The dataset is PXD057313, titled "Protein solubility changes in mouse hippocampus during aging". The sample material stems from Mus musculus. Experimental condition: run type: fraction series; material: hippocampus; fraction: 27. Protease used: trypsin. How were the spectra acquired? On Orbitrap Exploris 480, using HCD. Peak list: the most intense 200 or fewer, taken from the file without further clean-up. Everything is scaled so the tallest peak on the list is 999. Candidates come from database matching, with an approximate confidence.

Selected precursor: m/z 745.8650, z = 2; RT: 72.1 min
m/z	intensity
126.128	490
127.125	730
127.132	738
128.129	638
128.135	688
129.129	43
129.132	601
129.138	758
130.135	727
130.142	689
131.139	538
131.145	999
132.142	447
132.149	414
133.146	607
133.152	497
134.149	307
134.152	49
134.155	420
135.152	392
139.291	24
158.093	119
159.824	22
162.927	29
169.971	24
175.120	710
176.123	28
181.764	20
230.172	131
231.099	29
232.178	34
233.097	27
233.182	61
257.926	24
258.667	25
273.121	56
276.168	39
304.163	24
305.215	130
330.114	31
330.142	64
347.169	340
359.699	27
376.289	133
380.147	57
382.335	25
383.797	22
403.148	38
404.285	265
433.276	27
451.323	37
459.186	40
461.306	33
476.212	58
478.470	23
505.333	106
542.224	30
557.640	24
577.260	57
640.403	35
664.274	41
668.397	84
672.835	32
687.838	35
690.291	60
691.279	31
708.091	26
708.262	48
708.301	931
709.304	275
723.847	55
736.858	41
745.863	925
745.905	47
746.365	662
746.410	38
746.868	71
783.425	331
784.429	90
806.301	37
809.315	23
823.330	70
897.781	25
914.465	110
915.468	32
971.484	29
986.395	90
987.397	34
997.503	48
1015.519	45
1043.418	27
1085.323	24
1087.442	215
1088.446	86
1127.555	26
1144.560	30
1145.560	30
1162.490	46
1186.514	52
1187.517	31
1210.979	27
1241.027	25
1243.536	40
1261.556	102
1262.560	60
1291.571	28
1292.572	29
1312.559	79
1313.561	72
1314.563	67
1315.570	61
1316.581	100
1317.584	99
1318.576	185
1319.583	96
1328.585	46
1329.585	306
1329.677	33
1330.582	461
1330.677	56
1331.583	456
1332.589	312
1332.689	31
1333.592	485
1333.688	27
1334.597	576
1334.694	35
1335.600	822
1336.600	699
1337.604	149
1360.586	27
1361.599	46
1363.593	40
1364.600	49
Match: [TMTpro]-VTYDMTEGDR [high]
Molecular formula: C56[13C]7H100N14[15N]2O23S
Bond coverage: 8 of 9
Taxon: Mus musculus
Interpreted peaks: 175.120 -> y1, 347.169 -> y3, 476.212 -> y4, 577.260 -> y5, 708.301 -> y6, 823.330 -> y7, 986.395 -> y8, 1087.442 -> y9, 404.285 -> b1, 505.333 -> b2, 668.397 -> b3, 783.425 -> b4, 914.465 -> b5, 1015.519 -> b6, 1144.560 -> b7, 158.093 -> y1-NH3, 273.121 -> y2-NH3, 330.142 -> y3-NH3, 459.186 -> y4-NH3, 690.291 -> y6-H2O, 691.279 -> y6-NH3, 806.301 -> y7-NH3, 997.503 -> b6-H2O, 376.289 -> a1, 640.403 -> a3, 736.858 -> precursor-H2O++, 745.863 -> precursor++, 231.099 -> int. TE, 233.097 -> int. MT, 380.147 -> int. TYD, 403.148 -> int. TEGD, 305.215 -> whole tag, 126.128 -> reporter ion, 127.125 -> reporter ion, 127.132 -> reporter ion, 128.129 -> reporter ion, 128.135 -> reporter ion, 129.129 -> reporter ion, 129.132 -> reporter ion, 129.138 -> reporter ion, 130.135 -> reporter ion, 130.142 -> reporter ion, 131.139 -> reporter ion, 131.145 -> reporter ion, 132.142 -> reporter ion, 132.149 -> reporter ion, 133.146 -> reporter ion, 133.152 -> reporter ion, 134.149 -> reporter ion, 134.152 -> reporter ion, 134.155 -> reporter ion, 135.152 -> reporter ion, 176.123 -> y1 isotope, 709.304 -> y6 isotope, 746.365 -> precursor++ isotope, 746.868 -> precursor++ 2nd isotope, 784.429 -> b4 isotope, 915.468 -> b5 isotope, 987.397 -> y8 isotope, 1088.446 -> y9 isotope, 1145.560 -> b7 isotope